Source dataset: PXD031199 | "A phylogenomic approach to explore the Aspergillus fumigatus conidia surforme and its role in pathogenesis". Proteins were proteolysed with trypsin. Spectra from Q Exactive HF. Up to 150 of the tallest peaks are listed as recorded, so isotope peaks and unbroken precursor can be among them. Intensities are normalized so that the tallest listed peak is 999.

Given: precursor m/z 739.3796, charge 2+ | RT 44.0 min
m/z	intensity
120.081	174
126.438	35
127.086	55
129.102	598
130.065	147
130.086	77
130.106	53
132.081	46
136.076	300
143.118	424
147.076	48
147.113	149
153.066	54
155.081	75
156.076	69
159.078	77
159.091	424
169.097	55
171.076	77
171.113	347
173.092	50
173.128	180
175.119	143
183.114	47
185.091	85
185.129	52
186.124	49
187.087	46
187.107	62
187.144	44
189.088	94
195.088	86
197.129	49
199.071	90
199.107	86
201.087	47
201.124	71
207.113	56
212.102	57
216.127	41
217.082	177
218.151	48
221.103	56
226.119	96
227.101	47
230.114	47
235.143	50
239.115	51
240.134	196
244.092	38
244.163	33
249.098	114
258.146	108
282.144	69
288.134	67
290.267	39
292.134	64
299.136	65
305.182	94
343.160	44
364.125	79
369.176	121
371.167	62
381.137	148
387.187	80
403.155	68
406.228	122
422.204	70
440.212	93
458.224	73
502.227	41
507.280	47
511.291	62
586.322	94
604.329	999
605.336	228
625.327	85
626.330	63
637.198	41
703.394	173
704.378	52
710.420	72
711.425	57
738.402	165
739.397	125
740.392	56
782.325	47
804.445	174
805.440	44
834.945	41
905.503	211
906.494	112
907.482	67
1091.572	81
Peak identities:
129.10 y1-H2O+
130.09 y1-NH3+
130.11 y1-H2O+ 13C
143.12 a2+
147.11 y1+
159.08 internal SA
159.09 Imm-W
169.10 internal VS-H2O
171.08 internal TS-H2O
171.11 b2+
187.11 internal VS
189.09 internal TS
197.13 internal VP
199.07 internal SE-H2O
199.11 internal PT
201.12 y2-NH3+
217.08 internal SE
218.15 y2+
240.13 b3-H2O+
258.15 b3+
288.13 internal WT
305.18 y3+
369.18 b4-H2O+
387.19 b4+
406.23 y4+
458.22 internal PTTSA
502.23 internal VSEW
507.28 y5+
586.32 y6-H2O+
604.33 y6+
605.34 y6+ 13C
703.39 y7+
804.45 y8+
1091.57 y10+
Best match: AVSEWTTVPTTSAK
Chance of being right: 0.99
Formula: C65H104N16O23
Calculated mass: 1476.7460 Da
Mass error: -0.9 ppm
Cleavages seen: 11 of 13
Order taken from the database: A1-V2, W5-T6